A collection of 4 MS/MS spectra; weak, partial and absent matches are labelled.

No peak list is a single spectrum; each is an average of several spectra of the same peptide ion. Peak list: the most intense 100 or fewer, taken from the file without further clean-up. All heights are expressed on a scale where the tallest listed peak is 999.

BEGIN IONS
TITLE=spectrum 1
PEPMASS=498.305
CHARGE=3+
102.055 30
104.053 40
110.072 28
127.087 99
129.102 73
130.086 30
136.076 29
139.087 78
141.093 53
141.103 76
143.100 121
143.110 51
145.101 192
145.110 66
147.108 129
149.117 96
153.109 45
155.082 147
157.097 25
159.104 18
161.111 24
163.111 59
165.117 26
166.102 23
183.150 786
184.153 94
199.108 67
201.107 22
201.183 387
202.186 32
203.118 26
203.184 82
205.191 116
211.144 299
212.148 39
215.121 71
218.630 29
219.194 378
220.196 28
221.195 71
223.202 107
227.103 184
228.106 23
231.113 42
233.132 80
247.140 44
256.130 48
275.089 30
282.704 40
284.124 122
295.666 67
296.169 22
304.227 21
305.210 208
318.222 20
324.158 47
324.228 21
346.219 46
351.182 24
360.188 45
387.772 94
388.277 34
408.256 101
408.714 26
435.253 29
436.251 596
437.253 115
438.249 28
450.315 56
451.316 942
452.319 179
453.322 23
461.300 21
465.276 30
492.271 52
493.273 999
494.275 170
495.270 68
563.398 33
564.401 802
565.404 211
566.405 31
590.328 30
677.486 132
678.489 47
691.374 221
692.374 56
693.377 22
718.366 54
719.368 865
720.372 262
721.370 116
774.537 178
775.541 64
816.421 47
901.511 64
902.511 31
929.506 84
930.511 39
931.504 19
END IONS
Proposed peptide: (itraq8)-MGPEPIIK(itraq8) (firm)
Fragment annotation: 451.32 (y1+), 564.40 (y2+), 282.70 (y2++), 677.49 (y3+), 774.54 (y4+), 387.77 (y4++), 436.25 (b1+), 493.27 (b2+), 590.33 (b3+), 719.37 (b4+), 816.42 (b5+), 929.51 (b6+), 408.26 (a1+), 465.28 (a2+), 691.37 (a4+), 901.51 (a6+), 127.09 (int. GP-CO), 155.08 (int. GP), 183.15 (int. PI-CO), 199.11 (int. PE-CO), 211.14 (int. PI), 227.10 (int. PE), 284.12 (int. GPE), 324.16 (int. PEP), 324.23 (int. PII), 102.06 (E immonium), 104.05 (M immonium), 305.21 (tag ion), 184.15 (int. PI-CO isotope), 212.15 (int. PI isotope), 228.11 (int. PE isotope), 388.28 (y4++ isotope), 437.25 (b1+ isotope), 438.25 (b1+ 2nd isotope), 452.32 (y1+ isotope), 453.32 (y1+ 2nd isotope), 494.28 (b2+ isotope), 495.27 (b2+ 2nd isotope), 565.40 (y2+ isotope), 566.41 (y2+ 2nd isotope), 678.49 (y3+ isotope), 692.37 (a4+ isotope), 693.38 (a4+ 2nd isotope), 720.37 (b4+ isotope), 721.37 (b4+ 2nd isotope), 775.54 (y4+ isotope), 902.51 (a6+ isotope), 930.51 (b6+ isotope), 931.50 (b6+ 2nd isotope)

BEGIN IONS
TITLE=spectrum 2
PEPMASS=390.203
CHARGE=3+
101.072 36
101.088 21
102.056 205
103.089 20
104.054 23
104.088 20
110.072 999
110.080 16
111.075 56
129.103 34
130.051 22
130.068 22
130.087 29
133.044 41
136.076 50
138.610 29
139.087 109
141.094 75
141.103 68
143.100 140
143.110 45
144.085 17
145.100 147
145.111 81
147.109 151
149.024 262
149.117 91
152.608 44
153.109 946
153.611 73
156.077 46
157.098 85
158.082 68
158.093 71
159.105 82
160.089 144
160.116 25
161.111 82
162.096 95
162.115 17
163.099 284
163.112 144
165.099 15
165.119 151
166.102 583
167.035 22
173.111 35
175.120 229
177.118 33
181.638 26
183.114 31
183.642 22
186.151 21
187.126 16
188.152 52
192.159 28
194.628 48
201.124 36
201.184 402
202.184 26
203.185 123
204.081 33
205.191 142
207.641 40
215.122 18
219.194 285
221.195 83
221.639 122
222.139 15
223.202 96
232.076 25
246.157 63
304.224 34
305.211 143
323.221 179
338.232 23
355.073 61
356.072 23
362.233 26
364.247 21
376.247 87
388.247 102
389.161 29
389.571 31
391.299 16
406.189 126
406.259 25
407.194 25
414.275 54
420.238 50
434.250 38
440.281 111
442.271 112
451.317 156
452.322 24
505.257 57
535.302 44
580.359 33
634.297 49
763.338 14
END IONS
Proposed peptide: (itraq8)-TEEVC(cam)AR (good)
Fragment annotation: 175.12 (y1+), 246.16 (y2+), 406.19 (y3+), 505.26 (y4+), 634.30 (y5+), 763.34 (y6+), 406.26 (b1+), 535.30 (b2+), 158.09 (y1-NH3+), 102.06 (E immonium), 133.04 (C(cam) immonium), 305.21 (tag ion), 407.19 (y3+ isotope)

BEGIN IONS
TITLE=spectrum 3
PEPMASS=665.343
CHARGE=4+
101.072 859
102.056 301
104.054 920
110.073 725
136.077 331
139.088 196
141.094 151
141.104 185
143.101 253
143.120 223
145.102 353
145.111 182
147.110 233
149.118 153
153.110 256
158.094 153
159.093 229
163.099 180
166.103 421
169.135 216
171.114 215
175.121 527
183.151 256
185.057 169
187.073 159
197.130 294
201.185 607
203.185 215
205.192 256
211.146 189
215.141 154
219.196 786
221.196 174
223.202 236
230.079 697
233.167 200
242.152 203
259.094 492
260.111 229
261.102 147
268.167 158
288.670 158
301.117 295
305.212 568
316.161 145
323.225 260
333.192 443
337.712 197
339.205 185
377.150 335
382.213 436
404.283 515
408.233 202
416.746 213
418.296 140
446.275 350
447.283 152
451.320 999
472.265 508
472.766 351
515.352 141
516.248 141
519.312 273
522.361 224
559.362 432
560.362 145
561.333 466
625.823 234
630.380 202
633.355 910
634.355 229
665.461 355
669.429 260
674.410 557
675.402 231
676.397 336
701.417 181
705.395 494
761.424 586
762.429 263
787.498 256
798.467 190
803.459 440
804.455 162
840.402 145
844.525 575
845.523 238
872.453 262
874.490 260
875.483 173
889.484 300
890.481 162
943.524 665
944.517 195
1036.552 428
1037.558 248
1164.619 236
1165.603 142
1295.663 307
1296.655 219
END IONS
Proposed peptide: (itraq8)-VDGGAVANN(deam)FLMQFQSDILGTR (tentative) / (itraq8)-VDGGAVAN(deam)NFLMQFQSDILGTR (tentative)
Fragment annotation (first sequence): 175.12 (y1+), 333.19 (y3+), 446.28 (y4+), 559.36 (y5+), 761.42 (y7+), 889.48 (y8+), 1036.55 (y9+), 1164.62 (y10+), 1295.66 (y11+), 404.28 (b1+), 519.31 (b2+), 633.36 (b4+), 803.46 (b6+), 874.49 (b7+), 158.09 (y1-NH3+), 316.16 (y3-NH3+), 872.45 (y8-NH3+), 230.08 (int. DGG), 242.15 (int. AVA), 301.12 (int. ANN(deam)), 377.15 (int. NN(deam)F), 101.07 (Q immonium), 104.05 (M immonium), 305.21 (tag ion), 447.28 (y4+ isotope), 560.36 (y5+ isotope), 634.36 (b4+ isotope), 762.43 (y7+ isotope), 804.46 (b6+ isotope), 875.48 (b7+ isotope), 890.48 (y8+ isotope), 1037.56 (y9+ isotope), 1296.66 (y11+ isotope)

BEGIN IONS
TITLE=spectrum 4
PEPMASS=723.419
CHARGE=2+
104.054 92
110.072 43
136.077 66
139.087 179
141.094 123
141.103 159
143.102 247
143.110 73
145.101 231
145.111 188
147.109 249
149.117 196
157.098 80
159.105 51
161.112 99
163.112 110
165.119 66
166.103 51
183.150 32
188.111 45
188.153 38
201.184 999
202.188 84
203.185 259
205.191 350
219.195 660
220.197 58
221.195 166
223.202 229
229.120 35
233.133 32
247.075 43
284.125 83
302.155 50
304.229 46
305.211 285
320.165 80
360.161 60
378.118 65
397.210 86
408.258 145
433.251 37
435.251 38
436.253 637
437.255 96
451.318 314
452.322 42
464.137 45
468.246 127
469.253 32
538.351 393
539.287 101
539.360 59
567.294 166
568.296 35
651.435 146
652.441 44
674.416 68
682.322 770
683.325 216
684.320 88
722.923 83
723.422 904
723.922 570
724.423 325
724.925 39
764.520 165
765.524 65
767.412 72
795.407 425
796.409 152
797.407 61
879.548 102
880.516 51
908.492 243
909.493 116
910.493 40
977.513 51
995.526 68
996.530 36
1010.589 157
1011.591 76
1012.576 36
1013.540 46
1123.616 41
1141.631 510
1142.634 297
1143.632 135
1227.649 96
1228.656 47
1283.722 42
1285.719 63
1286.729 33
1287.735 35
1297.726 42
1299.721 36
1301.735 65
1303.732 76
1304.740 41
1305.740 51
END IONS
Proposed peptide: (itraq8)-MMDLISK(itraq8) (firm)
Fragment annotation: 451.32 (y1+), 538.35 (y2+), 651.44 (y3+), 764.52 (y4+), 879.55 (y5+), 1010.59 (y6+), 436.25 (b1+), 567.29 (b2+), 682.32 (b3+), 795.41 (b4+), 908.49 (b5+), 995.53 (b6+), 977.51 (b6-H2O+), 408.26 (a1+), 767.41 (a4+), 723.42 (precursor++), 360.16 (int. MDL), 104.05 (M immonium), 305.21 (tag ion), 437.26 (b1+ isotope), 452.32 (y1+ isotope), 539.36 (y2+ isotope), 568.30 (b2+ isotope), 652.44 (y3+ isotope), 683.33 (b3+ isotope), 684.32 (b3+ 2nd isotope), 723.92 (precursor++ isotope), 724.42 (precursor++ 2nd isotope), 724.93 (precursor++ 3rd isotope), 765.52 (y4+ isotope), 796.41 (b4+ isotope), 797.41 (b4+ 2nd isotope), 909.49 (b5+ isotope), 910.49 (b5+ 2nd isotope), 996.53 (b6+ isotope), 1011.59 (y6+ isotope)

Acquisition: Derived from Escherichia coli. Fragmentation = HCD.